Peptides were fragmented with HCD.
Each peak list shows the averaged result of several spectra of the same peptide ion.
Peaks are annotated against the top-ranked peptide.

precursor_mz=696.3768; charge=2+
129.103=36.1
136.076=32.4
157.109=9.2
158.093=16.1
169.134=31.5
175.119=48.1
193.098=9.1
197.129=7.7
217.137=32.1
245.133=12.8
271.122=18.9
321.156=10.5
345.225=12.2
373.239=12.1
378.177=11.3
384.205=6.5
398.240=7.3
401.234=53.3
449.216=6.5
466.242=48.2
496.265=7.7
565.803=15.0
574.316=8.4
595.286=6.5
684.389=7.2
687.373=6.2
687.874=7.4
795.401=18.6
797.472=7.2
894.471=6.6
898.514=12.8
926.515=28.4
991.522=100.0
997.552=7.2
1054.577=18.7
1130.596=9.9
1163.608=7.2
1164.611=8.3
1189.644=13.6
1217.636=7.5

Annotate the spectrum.
175.119 = y1 +R, 466.242 = y4 +AGY, 595.286 = y5 +E, 795.401 = y7 +SI, 894.471 = y8 +V, 991.522 = y9 +P, 496.265 = y9^2+, 574.316 = y10^2+ +R, 245.133 = b2 +IM, 401.234 = b3 +R, 684.389 = b6 +PVS, 797.472 = b7 +I, 926.515 = b8 +E, 997.552 = b9 +A, 1054.577 = b10 +G, 1217.636 = b11 +Y, 157.109 = y1-H2O, 158.093 = y1-NH3, 321.156 = y2-NH3, 378.177 = y3-NH3, 449.216 = y4-NH3, 1130.596 = y10-NH3, 565.803 = y10-NH3^2+, 384.205 = b3-NH3, 217.137 = a2, 373.239 = a3, 898.514 = a8, 1189.644 = a11, 687.373 = precursor-H2O^2+, 169.134 = PV-CO internal, 197.129 = PV internal, 136.076 = immonium Y, 687.874 = precursor-H2O^2+ M+1

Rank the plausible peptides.
IMRPVSIEAGYR
Assignment confidence: 99%

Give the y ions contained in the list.
y1, y4, y5, y7, y8, y9 and y10.